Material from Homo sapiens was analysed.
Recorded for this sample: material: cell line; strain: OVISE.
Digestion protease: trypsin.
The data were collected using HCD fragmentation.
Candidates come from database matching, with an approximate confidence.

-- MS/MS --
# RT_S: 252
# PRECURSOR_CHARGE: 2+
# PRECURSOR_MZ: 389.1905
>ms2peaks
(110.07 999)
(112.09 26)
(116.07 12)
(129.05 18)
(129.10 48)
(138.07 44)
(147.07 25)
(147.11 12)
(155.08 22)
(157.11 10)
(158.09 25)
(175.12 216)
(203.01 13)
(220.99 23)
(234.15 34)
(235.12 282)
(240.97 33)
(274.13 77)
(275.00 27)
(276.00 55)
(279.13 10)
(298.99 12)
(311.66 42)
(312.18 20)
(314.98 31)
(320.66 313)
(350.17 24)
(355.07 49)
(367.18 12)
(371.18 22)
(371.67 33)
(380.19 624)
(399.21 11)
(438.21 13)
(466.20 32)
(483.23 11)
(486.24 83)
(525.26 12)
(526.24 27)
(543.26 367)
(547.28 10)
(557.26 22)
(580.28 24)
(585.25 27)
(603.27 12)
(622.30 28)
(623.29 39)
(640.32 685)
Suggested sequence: HPGSSHR
Match confidence: secure, 99%
Formula: C31H48N14O10 | Calculated mass: 776.3678 Da | Precursor error: -1.7 ppm | Cleavages seen: 6 of 6 | Observed mass: 776.366 Da
Peaks accounted for: 110.07 (H immonium), 112.09 (R-NH3 immonium), 155.08 (internal PG), 157.11 (y1-H2O), 158.09 (y1-NH3), 175.12 (y1), 235.12 (b2), 274.13 (b3-H2O), 311.66 (y6-H2O²⁺), 312.18 (y2), 320.66 (y6²⁺), 380.19 (prec-H2O²⁺), 399.21 (y3), 438.21 (a5), 466.20 (b5), 486.24 (y4), 525.26 (y5-H2O), 526.24 (y5-NH3), 543.26 (y5), 585.25 (b6-H2O), 603.27 (b6), 622.30 (y6-H2O), 623.29 (y6-NH3), 640.32 (y6)